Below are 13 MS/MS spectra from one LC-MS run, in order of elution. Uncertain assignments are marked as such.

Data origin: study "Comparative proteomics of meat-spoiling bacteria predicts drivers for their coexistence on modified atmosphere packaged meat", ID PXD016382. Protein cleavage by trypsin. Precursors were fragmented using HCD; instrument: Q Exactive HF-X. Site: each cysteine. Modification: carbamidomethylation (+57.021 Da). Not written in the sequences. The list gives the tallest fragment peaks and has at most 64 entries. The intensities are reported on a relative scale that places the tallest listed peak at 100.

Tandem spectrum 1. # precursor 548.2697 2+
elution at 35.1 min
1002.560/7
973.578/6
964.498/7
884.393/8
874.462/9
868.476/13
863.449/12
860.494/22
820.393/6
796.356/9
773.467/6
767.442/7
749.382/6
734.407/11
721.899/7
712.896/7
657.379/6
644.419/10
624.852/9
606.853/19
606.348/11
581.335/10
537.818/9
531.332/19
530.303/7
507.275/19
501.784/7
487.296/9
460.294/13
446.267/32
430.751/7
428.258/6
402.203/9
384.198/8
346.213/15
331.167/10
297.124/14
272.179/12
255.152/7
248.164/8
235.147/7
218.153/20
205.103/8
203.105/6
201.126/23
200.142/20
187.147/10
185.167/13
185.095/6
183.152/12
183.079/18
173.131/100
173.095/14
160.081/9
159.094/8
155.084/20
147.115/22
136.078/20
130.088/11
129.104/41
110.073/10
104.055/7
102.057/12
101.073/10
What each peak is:
507.275	y4
734.407	y6 +QV
863.449	y7 +E
964.498	y8 +T
205.103	a2
104.055	M immonium
Suggested sequence: MTEQVFQGR
P(correct): 90%
Monoisotopic mass: 1094.5179 Da
Share of listed intensity explained: 7%
Source protein: Ornithine carbamoyltransferase (argF, A0AAW8R9Z6)
Stretches of unproven order: Q4-V5, F6-R9

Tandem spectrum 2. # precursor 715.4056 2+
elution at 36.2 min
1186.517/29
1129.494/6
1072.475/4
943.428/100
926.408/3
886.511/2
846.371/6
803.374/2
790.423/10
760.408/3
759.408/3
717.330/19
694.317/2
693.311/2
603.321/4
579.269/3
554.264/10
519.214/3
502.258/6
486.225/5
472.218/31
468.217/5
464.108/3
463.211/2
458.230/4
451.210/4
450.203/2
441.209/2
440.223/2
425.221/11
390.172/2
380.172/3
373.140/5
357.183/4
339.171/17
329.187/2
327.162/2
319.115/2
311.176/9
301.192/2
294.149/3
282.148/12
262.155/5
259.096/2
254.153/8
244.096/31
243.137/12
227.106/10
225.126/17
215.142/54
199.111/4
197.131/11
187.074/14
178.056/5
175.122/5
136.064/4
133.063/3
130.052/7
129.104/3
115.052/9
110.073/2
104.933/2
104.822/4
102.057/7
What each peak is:
603.321	y7
886.511	y10 +ALV
Suggested sequence: KGQMVALVGPTGSGK
P(correct): 60%
Lower-ranked matches: something unlisted - 40%

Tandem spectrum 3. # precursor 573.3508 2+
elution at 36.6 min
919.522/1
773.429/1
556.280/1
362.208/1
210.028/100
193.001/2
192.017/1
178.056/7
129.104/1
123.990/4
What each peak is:
919.522	y8
Suggested sequence: LLSKVDELTK
P(correct): 60%
Lower-ranked matches: something unlisted - 40%

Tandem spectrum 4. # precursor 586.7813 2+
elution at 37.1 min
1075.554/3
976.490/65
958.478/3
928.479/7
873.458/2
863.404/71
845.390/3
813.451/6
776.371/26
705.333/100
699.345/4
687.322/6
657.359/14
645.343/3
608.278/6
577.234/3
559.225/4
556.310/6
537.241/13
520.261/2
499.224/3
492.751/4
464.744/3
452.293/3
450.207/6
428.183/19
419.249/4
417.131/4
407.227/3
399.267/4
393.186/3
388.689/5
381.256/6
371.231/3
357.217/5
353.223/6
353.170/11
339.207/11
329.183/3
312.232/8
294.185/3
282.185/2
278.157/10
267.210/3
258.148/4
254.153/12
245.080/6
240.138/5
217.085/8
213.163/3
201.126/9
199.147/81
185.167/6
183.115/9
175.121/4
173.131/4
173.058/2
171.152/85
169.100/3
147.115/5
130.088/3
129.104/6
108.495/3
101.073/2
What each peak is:
175.121	y1 +R
419.249	y3 +ML
556.310	y4 +H
657.359	y5 +T
329.183	y5^2+
813.451	y7 +GV
407.227	y7^2+
928.479	y8 +D
464.744	y8^2+
245.080	b2 +DE
417.131	b4 +DG
520.261	y9-H2O^2+
217.085	a2
Suggested sequence: DEDGVTHMLR
P(correct): 90%
Monoisotopic mass: 1171.5292 Da
Share of listed intensity explained: 10%
Source protein: tRNA-specific 2-thiouridylase MnmA (mnmA, A0A5F0N084)
Stretches of unproven order: D1-E2, M8-L9

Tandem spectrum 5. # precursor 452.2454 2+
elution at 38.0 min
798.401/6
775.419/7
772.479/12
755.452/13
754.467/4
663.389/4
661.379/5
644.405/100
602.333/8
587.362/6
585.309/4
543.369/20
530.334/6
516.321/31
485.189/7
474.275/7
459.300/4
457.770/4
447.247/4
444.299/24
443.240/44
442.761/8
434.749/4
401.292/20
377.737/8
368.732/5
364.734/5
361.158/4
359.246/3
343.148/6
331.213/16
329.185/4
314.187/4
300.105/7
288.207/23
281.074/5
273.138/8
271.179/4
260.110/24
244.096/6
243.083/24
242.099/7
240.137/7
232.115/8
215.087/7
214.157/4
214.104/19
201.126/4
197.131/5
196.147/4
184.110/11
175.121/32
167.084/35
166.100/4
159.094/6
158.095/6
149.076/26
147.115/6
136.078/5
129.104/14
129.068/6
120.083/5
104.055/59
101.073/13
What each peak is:
175.121	y1 +R
288.207	y2 +I
401.292	y3 +I
516.321	y4 +D
587.362	y5 +A
775.419	y7 +MG
260.110	b2 +QM
158.095	y1-NH3
271.179	y2-NH3
242.099	b2-H2O
243.083	b2-NH3
300.105	b3-NH3
485.189	b5-H2O
101.073	a1
232.115	a2
443.240	prec-H2O^2+
129.068	internal GA
244.096	internal GAD
104.055	M immonium
Suggested sequence: QMGADIIR
P(correct): 85%
Lower-ranked matches: QMGADILR - 15%
Monoisotopic mass: 902.4644 Da
Share of listed intensity explained: 42%
Stretches of unproven order: none
Probable second peptide in the scan: MQTVIGVR, 2+, precursor 452.26. Ions: y3 331.213, b3 361.158, y4 444.299, y5 543.369, y7 772.479

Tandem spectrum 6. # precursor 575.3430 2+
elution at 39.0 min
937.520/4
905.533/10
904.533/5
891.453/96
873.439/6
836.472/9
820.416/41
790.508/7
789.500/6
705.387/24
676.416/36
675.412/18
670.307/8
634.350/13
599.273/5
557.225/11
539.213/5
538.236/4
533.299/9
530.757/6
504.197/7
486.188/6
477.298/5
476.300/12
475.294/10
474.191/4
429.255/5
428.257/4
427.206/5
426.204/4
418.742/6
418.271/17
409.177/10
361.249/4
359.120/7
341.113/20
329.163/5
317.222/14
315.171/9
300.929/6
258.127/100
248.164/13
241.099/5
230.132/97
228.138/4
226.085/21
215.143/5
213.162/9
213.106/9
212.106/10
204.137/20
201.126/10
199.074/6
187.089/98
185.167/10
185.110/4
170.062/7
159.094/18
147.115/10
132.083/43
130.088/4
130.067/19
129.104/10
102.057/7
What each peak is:
147.115	y1 +K
836.472	y7
418.742	y7^2+
937.520	y8 +T
213.162	b2 +VL
129.104	y1-H2O
130.088	y1-NH3
185.167	a2
Suggested sequence: VLTPLDIHNK
P(correct): 90%
Monoisotopic mass: 1148.6554 Da
Share of listed intensity explained: 6%
Stretches of unproven order: V1-L2, P4-N9

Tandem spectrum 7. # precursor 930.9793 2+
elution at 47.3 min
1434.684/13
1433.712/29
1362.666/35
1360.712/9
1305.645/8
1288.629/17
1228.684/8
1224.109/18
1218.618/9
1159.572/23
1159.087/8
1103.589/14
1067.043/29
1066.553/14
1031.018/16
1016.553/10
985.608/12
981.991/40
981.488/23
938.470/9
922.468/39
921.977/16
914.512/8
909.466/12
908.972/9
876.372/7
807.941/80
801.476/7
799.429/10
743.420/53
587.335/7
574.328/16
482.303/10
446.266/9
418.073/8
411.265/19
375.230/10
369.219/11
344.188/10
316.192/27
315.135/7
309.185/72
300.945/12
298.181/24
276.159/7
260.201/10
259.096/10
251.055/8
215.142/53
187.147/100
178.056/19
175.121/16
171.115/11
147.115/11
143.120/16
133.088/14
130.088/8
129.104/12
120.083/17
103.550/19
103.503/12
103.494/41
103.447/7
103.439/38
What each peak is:
175.121	y1 +R
587.335	y5
801.476	y7 +TI
1228.684	y11
743.420	y13^2+ +TR
807.941	y14^2+ +E
876.372	b7
799.429	y14-NH3^2+
921.977	prec-H2O^2+
922.468	prec-NH3^2+
Suggested sequence: MDETRNEALTILNNAR
P(correct): 90%
Monoisotopic mass: 1859.9160 Da
Share of listed intensity explained: 19%
Source protein: ATP synthase subunit b (atpF, A0A4R9CM30)
Stretches of unproven order: M1-D2, T4-R5, N6-E7, A8-L9, T10-I11, L12-A15
Probable second peptide in the scan: TLTIAGSDSSGGAGIQADLK, 2+, precursor 931.49. Ions: y1 147.115, b2 215.142, y2 260.201, b3 316.192, y3 375.230, y4 446.266, y5 574.328, y11 1016.553, y12 1103.589, y13 1218.618, y14 1305.645, y15 1362.666, y16 1433.712

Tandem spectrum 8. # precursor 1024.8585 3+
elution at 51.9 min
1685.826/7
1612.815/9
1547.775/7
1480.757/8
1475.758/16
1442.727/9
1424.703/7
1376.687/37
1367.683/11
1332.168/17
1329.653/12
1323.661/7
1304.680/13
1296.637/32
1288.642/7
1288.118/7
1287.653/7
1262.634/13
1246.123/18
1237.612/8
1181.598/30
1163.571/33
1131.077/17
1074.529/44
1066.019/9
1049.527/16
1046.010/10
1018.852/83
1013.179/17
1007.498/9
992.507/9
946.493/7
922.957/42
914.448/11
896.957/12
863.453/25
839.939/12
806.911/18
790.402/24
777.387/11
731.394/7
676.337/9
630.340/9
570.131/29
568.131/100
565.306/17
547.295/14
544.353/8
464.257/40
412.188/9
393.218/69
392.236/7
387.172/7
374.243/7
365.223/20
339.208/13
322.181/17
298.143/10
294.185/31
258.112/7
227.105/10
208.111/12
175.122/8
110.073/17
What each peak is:
175.122	y1 +R
630.340	y7
731.394	y8 +T
992.507	y11 +GGF
1049.527	y12 +G
1163.571	y13 +N
1262.634	y14 +V
1376.687	y15 +N
1475.758	y16 +V
1612.815	y17 +H
806.911	y17^2+
863.453	y18^2+ +I
1046.010	y21^2+ +SYD
1074.529	y22^2+ +G
1131.077	y23^2+ +L
1181.598	y24^2+ +T
1246.123	y25^2+ +E
1296.637	y26^2+ +T
1332.168	y27^2+ +A
1367.683	y28^2+ +A
339.208	b3 +QPL
1066.019	y22-NH3^2+
1237.612	y25-NH3^2+
1323.661	y27-NH3^2+
208.111	b2-H2O
322.181	b3-NH3
392.236	b4-H2O
393.218	b4-NH3
464.257	b5-NH3
565.306	b6-NH3
1329.653	b13-H2O
1442.727	b14-H2O
790.402	b15-H2O^2+
839.939	b16-H2O^2+
896.957	b17-H2O^2+
946.493	b18-H2O^2+
1018.852	prec-H2O^3+
110.073	H immonium
Suggested sequence: QPLAATETLGSYDIHVNVNGGGFTGQAGAAR
P(correct): 99%
Monoisotopic mass: 3071.5061 Da
Share of listed intensity explained: 65%
Source protein: Small ribosomal subunit protein uS9 (rpsI, A0A2R7ZUI6)
Stretches of unproven order: Q1-L3, S11-D13, G21-F23, G25-A30

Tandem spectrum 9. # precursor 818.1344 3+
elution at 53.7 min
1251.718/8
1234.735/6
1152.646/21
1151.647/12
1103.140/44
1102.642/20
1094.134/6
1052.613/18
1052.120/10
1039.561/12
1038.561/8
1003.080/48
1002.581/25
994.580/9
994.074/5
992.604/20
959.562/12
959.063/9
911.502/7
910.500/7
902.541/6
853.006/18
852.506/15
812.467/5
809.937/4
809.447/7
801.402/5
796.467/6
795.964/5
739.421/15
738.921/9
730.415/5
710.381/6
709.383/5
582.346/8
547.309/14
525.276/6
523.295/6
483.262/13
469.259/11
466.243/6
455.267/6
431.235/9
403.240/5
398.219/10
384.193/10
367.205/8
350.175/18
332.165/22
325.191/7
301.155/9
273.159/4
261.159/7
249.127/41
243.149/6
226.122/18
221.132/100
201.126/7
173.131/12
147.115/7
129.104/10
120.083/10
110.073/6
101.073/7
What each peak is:
147.115	y1 +K
261.159	y2 +N
398.219	y3 +H
469.259	y4 +A
582.346	y5 +I
992.604	y9
1234.735	y11 +NK
795.964	y14^2+ +QEV
852.506	y15^2+ +I
959.063	y17^2+ +NV
1002.581	y18^2+ +S
1052.120	y19^2+ +V
1102.642	y20^2+ +T
249.127	b2 +TF
350.175	b3 +T
129.104	y1-H2O
243.149	y2-H2O
994.074	y18-NH3^2+
1094.134	y20-NH3^2+
332.165	b3-H2O
431.235	b4-H2O
221.132	a2
812.467	prec-NH3^3+
173.131	internal TV-CO
201.126	internal TV
301.155	internal VSN
455.267	internal NVIQ
101.073	Q immonium
110.073	H immonium
120.083	F immonium
796.467	y14^2+ iso1
853.006	y15^2+ iso1
959.562	y17^2+ iso1
994.580	y18-NH3^2+ iso1
1003.080	y18^2+ iso1
1052.613	y19^2+ iso1
1103.140	y20^2+ iso1
Suggested sequence: TFTVSNVIQEVNKPTLVIAHNK
P(correct): 99%
Monoisotopic mass: 2451.3486 Da
Share of listed intensity explained: 71%
Source protein: UvrABC system protein B (uvrB, A0A2R8A0T5)
Stretches of unproven order: T1-F2, N6-V7, Q9-V11, N12-K13, P14-V17
Probable second peptide in the scan: TGPQVIQTVWGVGYK, 2+, precursor 816.95. Ions: y3 367.205, b4 384.193, b5 483.262, y5 523.295

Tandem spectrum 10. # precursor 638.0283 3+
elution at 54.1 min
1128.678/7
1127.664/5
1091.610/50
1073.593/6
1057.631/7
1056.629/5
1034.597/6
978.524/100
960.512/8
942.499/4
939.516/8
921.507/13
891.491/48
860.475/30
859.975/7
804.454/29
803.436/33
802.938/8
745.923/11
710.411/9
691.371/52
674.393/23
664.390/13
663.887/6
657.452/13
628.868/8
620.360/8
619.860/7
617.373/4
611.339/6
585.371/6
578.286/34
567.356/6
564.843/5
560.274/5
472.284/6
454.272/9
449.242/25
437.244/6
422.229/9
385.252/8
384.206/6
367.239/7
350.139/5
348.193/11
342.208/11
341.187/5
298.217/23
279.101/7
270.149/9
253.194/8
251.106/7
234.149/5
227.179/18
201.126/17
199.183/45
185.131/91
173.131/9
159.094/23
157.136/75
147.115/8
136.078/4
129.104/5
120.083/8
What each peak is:
147.115	y1 +K
617.373	y6
674.393	y7 +G
860.475	y8 +W
384.206	b3 +VFH
611.339	b5 +IN
710.411	b6 +V
939.516	b9 +AGT
129.104	y1-H2O
422.229	y8-NH3^2+
921.507	b9-H2O
1034.597	b10-H2O
120.083	F immonium
159.094	W immonium
Suggested sequence: VFHINVAGTIWGTQAAVK
P(correct): 90%
Monoisotopic mass: 1911.0367 Da
Share of listed intensity explained: 15%
Stretches of unproven order: V1-H3, I4-N5, A7-T9, T13-V17

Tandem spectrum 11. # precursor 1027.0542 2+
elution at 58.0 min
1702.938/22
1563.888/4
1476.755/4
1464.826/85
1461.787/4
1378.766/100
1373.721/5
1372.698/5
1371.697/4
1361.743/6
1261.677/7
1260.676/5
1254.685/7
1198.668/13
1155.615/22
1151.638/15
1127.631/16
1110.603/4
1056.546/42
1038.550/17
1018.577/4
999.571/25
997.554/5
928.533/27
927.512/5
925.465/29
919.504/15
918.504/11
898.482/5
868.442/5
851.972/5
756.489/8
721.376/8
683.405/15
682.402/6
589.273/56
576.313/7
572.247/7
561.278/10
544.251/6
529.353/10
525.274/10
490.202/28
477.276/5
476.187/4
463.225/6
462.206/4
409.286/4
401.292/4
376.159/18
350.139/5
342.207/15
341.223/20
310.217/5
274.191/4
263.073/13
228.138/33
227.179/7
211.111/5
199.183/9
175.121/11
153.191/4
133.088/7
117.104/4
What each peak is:
175.121	y1 +R
1056.546	y9
1155.615	y10 +V
1254.685	y11 +V
1464.826	y13 +PL
1563.888	y14 +V
263.073	b2 +M[+15.9949]D
376.159	b3 +L
490.202	b4 +N
589.273	b5 +V
898.482	b8 +PLV
997.554	b9 +V
525.274	b5-CH4SO
572.247	b5-NH3
462.206	a4
561.278	a5
310.217	internal VPL
409.286	internal VPLV
Suggested sequence: M[+15.9949]DLNVPLVVPEVNEEALR
P(correct): 90%
Monoisotopic mass: 2052.0561 Da
Share of listed intensity explained: 38%
Source protein: Aspartate-semialdehyde dehydrogenase (asd, A0AAW8R7L7)
Stretches of unproven order: M1-D2, P6-L7, P10-L17

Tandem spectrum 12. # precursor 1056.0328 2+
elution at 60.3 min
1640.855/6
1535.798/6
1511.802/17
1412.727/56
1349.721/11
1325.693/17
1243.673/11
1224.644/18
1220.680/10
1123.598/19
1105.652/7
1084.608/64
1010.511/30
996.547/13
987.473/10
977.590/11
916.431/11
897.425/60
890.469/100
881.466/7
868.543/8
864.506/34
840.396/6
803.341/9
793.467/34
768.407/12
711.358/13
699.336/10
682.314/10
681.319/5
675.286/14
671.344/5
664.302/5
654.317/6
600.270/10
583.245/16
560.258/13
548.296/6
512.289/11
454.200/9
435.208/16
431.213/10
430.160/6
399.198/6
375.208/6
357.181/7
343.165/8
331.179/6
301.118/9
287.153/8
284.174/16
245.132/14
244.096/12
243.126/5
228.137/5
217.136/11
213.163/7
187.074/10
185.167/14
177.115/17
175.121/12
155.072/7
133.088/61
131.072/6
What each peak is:
175.121	y1 +R
435.208	y3 +ME
548.296	y4 +I
711.358	y5 +Y
840.396	y6 +E
897.425	y7 +G
1010.511	y8 +I
1123.598	y9 +L
1224.644	y10 +T
1325.693	y11 +T
1412.727	y12 +S
1511.802	y13 +V
1640.855	y14 +E
228.137	b3 +GLG
357.181	b4 +E
600.270	b6 +NE
699.336	b7 +V
454.200	b5-NH3
583.245	b6-NH3
682.314	b7-NH3
671.344	a7
301.118	internal GEN
343.165	internal NEV
430.160	internal GENE
Suggested sequence: GLGENEVSTTLIGEYIMER
P(correct): 99%
Monoisotopic mass: 2110.0252 Da
Share of listed intensity explained: 37%
Source protein: Transcriptional repressor NrdR (nrdR, A0A2R7ZZ69)
Stretches of unproven order: G1-G3, M17-E18

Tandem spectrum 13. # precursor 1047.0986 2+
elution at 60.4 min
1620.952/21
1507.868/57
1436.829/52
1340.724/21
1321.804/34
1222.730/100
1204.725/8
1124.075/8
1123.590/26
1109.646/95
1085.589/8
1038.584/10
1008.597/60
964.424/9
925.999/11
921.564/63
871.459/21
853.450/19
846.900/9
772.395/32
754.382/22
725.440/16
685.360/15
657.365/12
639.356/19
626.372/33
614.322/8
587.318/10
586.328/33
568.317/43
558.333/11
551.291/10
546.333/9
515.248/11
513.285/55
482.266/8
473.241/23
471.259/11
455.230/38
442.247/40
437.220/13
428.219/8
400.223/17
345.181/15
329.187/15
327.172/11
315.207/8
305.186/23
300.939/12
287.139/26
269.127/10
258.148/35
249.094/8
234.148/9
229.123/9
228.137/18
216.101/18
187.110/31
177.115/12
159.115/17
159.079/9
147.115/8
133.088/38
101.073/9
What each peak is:
147.115	y1 +K
234.148	y2 +S
305.186	y3 +A
442.247	y4 +H
513.285	y5 +A
626.372	y6 +I
725.440	y7 +V
921.564	y9 +PV
1008.597	y10 +S
1109.646	y11 +T
1222.730	y12 +L
1321.804	y13 +V
1436.829	y14 +D
1507.868	y15 +A
1620.952	y16 +L
187.110	b2 +SV
258.148	b3 +A
345.181	b4 +S
473.241	b5 +Q
586.328	b6 +L
657.365	b7 +A
772.395	b8 +D
871.459	b9 +V
1085.589	b11 +LT
1204.725	y12-H2O
327.172	b4-H2O
455.230	b5-H2O
568.317	b6-H2O
639.356	b7-H2O
754.382	b8-H2O
853.450	b9-H2O
159.115	a2
558.333	a6
1038.584	prec-NH3^2+
159.079	internal AS
216.101	internal SQ
269.127	internal ASQ-H2O
287.139	internal ASQ
329.187	internal SQL
400.223	internal ASQL
428.219	internal QLAD
101.073	Q immonium
Suggested sequence: SVASQLADVLTSPVVIAHASK
P(correct): 99%
Monoisotopic mass: 2092.1528 Da
Share of listed intensity explained: 81%
Source protein: Glycerol-3-phosphate dehydrogenase [NAD(P)+] (gpsA, A0A7Z8D0U1)
Stretches of unproven order: S1-V2, P13-V14